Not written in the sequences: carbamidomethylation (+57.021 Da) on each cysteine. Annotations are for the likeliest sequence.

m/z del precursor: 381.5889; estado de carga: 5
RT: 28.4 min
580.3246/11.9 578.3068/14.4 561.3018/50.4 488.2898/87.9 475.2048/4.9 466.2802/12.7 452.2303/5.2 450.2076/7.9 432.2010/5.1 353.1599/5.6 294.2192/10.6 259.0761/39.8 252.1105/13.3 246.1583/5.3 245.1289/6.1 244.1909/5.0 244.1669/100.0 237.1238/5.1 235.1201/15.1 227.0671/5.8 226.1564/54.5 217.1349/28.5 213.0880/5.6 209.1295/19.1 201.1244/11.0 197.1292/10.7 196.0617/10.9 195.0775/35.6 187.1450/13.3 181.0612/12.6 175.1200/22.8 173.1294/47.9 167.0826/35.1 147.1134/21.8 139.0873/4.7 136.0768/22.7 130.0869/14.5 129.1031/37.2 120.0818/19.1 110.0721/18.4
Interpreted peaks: y1 147.1134 | y3 466.2802 | y4 580.3246 | y5 3+ 237.1238 | b2 226.1564 | b5 578.3068 | y1-H2O 129.1031 | y1-NH3 130.0869 | b2-NH3 209.1295 | int(HNT) 353.1599 | H immonium 110.0721 | Y immonium 136.0768
Peptide call: KPHNTIQDNM[+15.9949]ENYRK
Confidence in the match: 90%
Also possible: none
Elemental formula: C79H126N26O27S
Calculated monoisotopic mass: 1902.9006 Da
Precursor mass error: +3.9 ppm
Intensity explained: 28%
Precursor neutral mass: 1902.908 Da

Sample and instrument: The biological source of the sample is Homo sapiens. Protein digestion was performed with trypsin. Fragmentation mode: HCD.